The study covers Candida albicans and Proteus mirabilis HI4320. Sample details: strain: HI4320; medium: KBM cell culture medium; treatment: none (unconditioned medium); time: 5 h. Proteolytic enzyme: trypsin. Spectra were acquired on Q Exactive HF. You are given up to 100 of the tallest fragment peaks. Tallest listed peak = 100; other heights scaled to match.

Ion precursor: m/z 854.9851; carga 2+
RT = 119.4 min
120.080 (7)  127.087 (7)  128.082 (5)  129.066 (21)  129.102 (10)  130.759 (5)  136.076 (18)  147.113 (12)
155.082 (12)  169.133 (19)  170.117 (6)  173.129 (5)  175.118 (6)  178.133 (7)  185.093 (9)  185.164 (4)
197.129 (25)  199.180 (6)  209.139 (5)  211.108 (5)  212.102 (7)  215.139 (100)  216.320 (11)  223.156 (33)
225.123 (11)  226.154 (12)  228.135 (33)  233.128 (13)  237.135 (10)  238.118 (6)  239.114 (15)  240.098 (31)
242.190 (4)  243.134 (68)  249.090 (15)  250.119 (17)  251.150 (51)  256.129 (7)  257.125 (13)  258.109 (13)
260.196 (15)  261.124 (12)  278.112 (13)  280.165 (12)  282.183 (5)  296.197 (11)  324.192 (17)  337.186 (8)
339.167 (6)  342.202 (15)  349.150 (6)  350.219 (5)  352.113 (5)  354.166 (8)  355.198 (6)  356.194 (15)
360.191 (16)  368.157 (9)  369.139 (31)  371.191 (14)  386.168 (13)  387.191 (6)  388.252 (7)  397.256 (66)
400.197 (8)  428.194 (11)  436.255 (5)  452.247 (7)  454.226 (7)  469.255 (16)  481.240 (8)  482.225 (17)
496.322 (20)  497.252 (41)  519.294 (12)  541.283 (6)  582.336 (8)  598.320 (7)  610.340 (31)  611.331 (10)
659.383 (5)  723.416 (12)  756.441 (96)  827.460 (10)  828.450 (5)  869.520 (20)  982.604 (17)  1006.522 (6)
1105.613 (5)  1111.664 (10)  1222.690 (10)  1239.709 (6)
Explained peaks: 215.139 a2+, 756.441 y6+, 243.134 b2+, 397.256 y3+, 497.252 int(PYVH), 869.520 y7+, 496.322 y4+, 136.076 immonium Y, 982.604 y8+, 324.192 b3-H2O+, 360.191 int(PYV), 342.202 b3+, 260.196 y2+, 356.194 int(VQQ), 371.191 int(QEL), 386.168 int(QQE), 147.113 y1+, 225.123 b2-H2O+, 1222.690 y10-NH3+, 1111.664 y9+, 129.102 y1-H2O+, 368.157 int(QQE-H2O), 400.197 int(YVH), 452.247 b4-H2O+, 598.320 b5+, 1239.709 y10+, 659.383 y5+, 350.219 int(VHI)
Hits:
1. EIVQQELLPYVHIK, confident, 99%
Mods: none | Monoisotopic mass: 1707.9560 Da | Precursor error: -0.2 ppm | Explained intensity: 46% | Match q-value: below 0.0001 | Organism: Proteus mirabilis